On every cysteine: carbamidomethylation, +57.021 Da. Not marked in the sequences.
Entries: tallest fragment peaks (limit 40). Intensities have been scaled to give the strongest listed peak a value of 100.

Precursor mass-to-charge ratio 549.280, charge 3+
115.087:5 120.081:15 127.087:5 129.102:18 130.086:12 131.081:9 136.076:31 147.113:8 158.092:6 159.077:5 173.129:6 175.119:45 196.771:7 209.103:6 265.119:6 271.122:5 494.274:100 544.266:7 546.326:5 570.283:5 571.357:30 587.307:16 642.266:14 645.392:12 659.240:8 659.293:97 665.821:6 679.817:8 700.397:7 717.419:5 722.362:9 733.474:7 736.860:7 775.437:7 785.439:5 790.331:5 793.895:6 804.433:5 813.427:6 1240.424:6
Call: RGVACDMREPSVLR
Estimated confidence: very high, 99%
Calculated monoisotopic mass: 1644.8188 Da
Observed mass: 1644.818 Da
Order not shown by the fragments: R1-C5, P10-V12
Fragment assignments: y1 = 175.119, y5 = 571.357, y6 = 700.397, y8^2 = 494.274, b5 = 544.266, b6 = 659.293, b7 = 790.331, b12^2 = 679.817, y1-17 = 158.092, y13-17^2 = 736.860, b6-17 = 642.266

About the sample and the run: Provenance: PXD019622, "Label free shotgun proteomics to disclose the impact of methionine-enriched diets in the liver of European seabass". The sample originates from Dicentrarchus labrax. Recorded for this sample: material: liver; time: 85 days of feeding. Digestion was done with trypsin. Acquired on Q Exactive.